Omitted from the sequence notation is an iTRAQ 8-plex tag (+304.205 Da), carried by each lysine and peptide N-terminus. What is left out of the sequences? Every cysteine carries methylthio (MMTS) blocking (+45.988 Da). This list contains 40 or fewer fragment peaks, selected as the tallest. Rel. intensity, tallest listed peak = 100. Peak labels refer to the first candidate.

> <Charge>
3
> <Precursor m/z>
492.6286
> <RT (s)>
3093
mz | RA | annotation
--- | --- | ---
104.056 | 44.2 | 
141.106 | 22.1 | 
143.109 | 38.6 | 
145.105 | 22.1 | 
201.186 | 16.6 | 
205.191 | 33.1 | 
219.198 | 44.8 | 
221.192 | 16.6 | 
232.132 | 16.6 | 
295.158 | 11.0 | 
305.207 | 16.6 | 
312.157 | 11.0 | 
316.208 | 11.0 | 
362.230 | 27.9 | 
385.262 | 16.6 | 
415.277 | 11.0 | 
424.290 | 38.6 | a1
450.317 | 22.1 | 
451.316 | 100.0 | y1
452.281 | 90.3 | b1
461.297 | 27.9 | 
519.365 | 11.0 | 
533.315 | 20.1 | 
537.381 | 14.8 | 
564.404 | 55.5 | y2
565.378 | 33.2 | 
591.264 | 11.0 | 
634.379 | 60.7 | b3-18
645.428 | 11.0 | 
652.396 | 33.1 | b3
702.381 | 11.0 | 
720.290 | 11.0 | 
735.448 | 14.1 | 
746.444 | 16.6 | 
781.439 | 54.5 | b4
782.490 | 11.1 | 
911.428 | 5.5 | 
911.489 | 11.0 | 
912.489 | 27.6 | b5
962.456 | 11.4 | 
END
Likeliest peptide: FLSEMLK
Estimated probability: 98%
PTMs: only the fixed ones; Elemental formula: C54[13C]14H114N14[15N]2O17S; Precursor error: -2.7 ppm; Explained intensity: 43%; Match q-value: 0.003; Neutral mass: 1474.864 Da; Residues the ladder does not order: L2-S3

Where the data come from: The sample comes from Homo sapiens. Conditions of this sample: strain: Calu-3; material: cells. Digested with trypsin. Which instrument? TripleTOF 5600.